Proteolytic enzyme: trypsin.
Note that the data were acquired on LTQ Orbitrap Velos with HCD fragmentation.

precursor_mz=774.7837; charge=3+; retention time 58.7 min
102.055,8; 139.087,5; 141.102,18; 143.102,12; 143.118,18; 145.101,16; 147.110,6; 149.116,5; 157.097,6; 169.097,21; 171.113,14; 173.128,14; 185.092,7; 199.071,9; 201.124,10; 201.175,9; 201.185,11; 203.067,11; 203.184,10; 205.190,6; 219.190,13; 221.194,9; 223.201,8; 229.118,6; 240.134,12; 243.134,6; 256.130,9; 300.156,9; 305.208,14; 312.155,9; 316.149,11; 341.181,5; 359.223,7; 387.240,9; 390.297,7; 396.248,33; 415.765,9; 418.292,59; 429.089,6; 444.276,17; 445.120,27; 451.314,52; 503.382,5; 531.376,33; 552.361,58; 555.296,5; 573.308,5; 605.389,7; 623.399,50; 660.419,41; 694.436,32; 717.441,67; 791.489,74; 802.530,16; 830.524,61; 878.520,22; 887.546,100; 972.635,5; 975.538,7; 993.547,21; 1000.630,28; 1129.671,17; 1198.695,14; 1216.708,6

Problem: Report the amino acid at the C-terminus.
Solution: The residue is lysine (K).

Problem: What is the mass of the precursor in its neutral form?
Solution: 2321.329 Da, which is the difference m/z − 1.00728 multiplied by 3.

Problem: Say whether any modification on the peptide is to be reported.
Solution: Yes. Modification(s): an iTRAQ 8-plex tag on the N-terminus and an iTRAQ 8-plex tag on K17.

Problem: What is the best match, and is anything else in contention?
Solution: [iTRAQ8plex]-LLEGIGLESLDSPAATK[iTRAQ8plex]
Assignment confidence: 0.99
Other possibilities: -

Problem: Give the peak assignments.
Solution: 102.055 = imm. E, 141.102 = PA-CO internal, 143.118 = GI-CO internal, 157.097 = SP-CO internal, 169.097 = PA internal, 171.113 = GI internal, 173.128 = SL-CO internal, 185.092 = SP internal, 201.124 = SL internal, 203.067 = DS internal, 229.118 = LD internal, 240.134 = PAA internal, 243.134 = LE internal, 256.130 = SPA internal, 300.156 = LEG internal, 305.208 = tag ion, 316.149 = SLD internal, 341.181 = PAAT internal, 387.240 = y5-H2O²⁺, 390.297 = a1, 396.248 = y5²⁺, 418.292 = b1, 451.314 = y1, 503.382 = a2, 531.376 = b2, 552.361 = y2, 605.389 = y3-H2O, 623.399 = y3, 660.419 = b3, 694.436 = y4, 717.441 = b4, 791.489 = y5, 802.530 = a5, 830.524 = b5, 878.520 = y6, 887.546 = b6, 972.635 = a7, 975.538 = y7-H2O, 993.547 = y7, 1000.630 = b7, 1129.671 = b8, 1198.695 = b9-H2O, 1216.708 = b9